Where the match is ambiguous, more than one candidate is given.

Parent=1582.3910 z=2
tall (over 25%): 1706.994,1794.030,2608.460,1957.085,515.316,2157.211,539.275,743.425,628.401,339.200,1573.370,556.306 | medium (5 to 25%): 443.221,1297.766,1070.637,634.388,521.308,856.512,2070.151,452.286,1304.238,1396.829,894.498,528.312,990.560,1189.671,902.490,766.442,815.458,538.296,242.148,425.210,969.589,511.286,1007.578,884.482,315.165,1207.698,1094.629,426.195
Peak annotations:
515.32 y(5)
628.40 y(6) +L
743.43 y(7) +D
856.51 y(8) +I
969.59 y(9) +L
1070.64 y(10) +T
1297.77 y(12) +NL
1396.83 y(13) +V
1706.99 y(16) +PNV
1794.03 y(17) +S
1957.09 y(18) +Y
2070.15 y(19) +I
2157.21 y(20) +S
2608.46 y(24)
242.15 b(2) +QI
443.22 b(4) +SN
556.31 b(5) +I
766.44 b(7) +PI
894.50 b(8) +Q
1007.58 b(9) +L
1207.70 b(11) +SI
425.21 b(4)-H2O
426.20 b(4)-NH3
538.30 b(5)-H2O
539.28 b(5)-NH3
990.56 b(9)-NH3
528.31 a(5)
315.17 internal ISN
339.20 internal PIQ
452.29 internal IPIQ
Top hit: QISNIPIQLSIYSPNVVNLTLIDLPGLTK
Assignment confidence: probable
Mods: none; Calculated mass: 3162.7904 Da; Share of listed intensity explained: 86%; Protein's organism: Arabidopsis thaliana; Measured neutral mass: 3162.767 Da

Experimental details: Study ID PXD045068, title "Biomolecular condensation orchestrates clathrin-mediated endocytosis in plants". Organism(s): Arabidopsis thaliana. Conditions of this sample: strain: PSB-D; material: cell suspension culture. Proteins were digested with trypsin. Instrument of acquisition: Q Exactive.